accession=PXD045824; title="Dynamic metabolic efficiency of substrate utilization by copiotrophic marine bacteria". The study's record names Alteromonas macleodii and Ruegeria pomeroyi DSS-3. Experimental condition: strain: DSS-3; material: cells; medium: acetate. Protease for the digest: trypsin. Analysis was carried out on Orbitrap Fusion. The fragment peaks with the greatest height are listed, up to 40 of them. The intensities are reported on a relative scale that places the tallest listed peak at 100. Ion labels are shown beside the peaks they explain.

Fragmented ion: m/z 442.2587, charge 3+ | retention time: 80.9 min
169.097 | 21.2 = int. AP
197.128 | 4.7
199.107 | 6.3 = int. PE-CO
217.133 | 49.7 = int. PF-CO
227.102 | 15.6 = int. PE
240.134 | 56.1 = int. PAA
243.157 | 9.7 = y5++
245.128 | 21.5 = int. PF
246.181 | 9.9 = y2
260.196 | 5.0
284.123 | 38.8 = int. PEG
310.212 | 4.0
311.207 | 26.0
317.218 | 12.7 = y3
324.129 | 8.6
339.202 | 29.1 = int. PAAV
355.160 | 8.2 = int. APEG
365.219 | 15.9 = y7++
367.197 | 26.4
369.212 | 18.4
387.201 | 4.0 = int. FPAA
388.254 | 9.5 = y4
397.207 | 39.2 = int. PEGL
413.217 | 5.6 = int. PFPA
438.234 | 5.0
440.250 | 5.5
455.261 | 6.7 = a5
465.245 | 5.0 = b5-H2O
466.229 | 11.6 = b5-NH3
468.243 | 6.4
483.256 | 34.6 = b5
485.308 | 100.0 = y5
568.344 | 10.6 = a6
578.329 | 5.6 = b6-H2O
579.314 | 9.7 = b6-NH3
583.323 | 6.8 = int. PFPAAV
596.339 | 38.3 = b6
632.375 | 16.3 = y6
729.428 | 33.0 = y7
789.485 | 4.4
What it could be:
#1 KAPEGLPFPAAVK (0.99)
Elemental formula: C63H101N15O16
Calculated monoisotopic mass: 1323.7551 Da
Precursor mass error: -0.6 ppm
Share of listed intensity explained: 85%
Cleavages seen: 7 of 12
Source protein: Large ribosomal subunit protein uL3 (rplC, Q5LLU6)
Taxon: Ruegeria pomeroyi
Residues whose order the peaks leave open: K1-G5, V12-K13